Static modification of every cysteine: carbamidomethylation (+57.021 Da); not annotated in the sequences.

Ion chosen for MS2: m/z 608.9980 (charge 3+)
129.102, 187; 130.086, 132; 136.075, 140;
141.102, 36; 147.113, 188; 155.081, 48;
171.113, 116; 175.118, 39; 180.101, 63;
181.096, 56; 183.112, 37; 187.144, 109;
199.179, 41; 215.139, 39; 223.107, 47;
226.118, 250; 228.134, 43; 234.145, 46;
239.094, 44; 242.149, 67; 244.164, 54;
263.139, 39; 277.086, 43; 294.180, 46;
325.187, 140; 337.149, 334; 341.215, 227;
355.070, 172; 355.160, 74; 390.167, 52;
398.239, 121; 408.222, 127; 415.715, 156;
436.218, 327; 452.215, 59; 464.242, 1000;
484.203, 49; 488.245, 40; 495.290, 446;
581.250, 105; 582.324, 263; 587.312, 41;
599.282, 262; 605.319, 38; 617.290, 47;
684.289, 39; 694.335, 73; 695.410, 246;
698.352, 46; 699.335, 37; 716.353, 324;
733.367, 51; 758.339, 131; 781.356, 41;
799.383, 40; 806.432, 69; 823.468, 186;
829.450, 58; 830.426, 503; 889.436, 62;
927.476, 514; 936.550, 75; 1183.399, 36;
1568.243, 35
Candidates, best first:
1. IM[+15.9949]ETSPTLLQISPGPPK | 0.99
Modified residues: oxidation on M2; Calculated monoisotopic mass: 1823.9703 Da; Cleavages seen: 10 of 16; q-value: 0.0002; Protein's organism: Mus musculus; Residues whose order the peaks leave open: I1-E3, T4-L8
Peak labels:
* 129.102 = y1-H2O
* 130.086 = y1-NH3
* 147.113 = y1
* 171.113 = y3++
* 244.164 = y2
* 341.215 = y3
* 390.167 = b3
* 398.239 = y4
* 495.290 = y5
* 582.324 = y6
* 695.410 = y7
* 758.339 = b7-H2O
* 806.432 = y8-NH3
* 823.468 = y8
* 889.436 = b8
* 936.550 = y9

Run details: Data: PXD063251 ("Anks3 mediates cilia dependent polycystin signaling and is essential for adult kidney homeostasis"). The sample analysed here came from Mus musculus. The sample: strain: Pkd1 flox/flox; Pax8rtTA; TetOCre; material: primary kidney cell culture; extract: anti-Anks3 immunoprecipitate, 75 kDa gel band. The digestion used trypsin. Instrument used: Q Exactive Plus.